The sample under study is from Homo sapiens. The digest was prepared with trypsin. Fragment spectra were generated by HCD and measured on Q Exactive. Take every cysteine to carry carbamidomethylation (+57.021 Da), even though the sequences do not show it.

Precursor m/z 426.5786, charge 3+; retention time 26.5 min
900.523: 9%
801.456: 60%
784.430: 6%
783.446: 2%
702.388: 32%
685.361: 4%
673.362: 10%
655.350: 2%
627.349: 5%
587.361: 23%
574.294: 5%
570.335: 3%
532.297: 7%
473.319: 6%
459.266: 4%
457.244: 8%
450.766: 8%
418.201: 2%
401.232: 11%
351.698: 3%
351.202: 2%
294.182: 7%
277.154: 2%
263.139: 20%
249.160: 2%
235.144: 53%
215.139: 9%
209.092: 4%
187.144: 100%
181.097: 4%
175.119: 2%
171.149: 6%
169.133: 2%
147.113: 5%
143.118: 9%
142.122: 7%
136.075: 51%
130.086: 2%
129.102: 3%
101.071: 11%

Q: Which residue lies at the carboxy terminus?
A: That is lysine (K).

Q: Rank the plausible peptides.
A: TIYVVDNGLRK
Reliability: high, 99%

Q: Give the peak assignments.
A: 129.10: y1-H2O, 130.09: y1-NH3, 136.08: immonium Y, 147.11: y1, 187.14: a2, 215.14: b2, 235.14: internal YV-CO, 249.16: internal IY-CO, 263.14: internal YV, 277.15: internal IY, 294.18: y5 2+, 351.70: y6 2+, 401.23: y7 2+, 450.77: y8 2+, 473.32: y4, 532.30: y9 2+, 570.34: y5-NH3, 587.36: y5, 685.36: y6-NH3, 702.39: y6, 783.45: y7-H2O, 784.43: y7-NH3, 801.46: y7, 900.52: y8

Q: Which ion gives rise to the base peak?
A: The ion a2 gives the peak at m/z 187.144; it corresponds to the first 2 residues (TI), charge 1+, minus CO.

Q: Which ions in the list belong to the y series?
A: y1, y4, y5, y6, y7, y8 and y9.

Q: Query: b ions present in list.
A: b2.

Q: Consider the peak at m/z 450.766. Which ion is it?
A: Ion: y8 2+. m/z: 450.766. Corresponds to the last 8 residues (VVDNGLRK), charge 2+.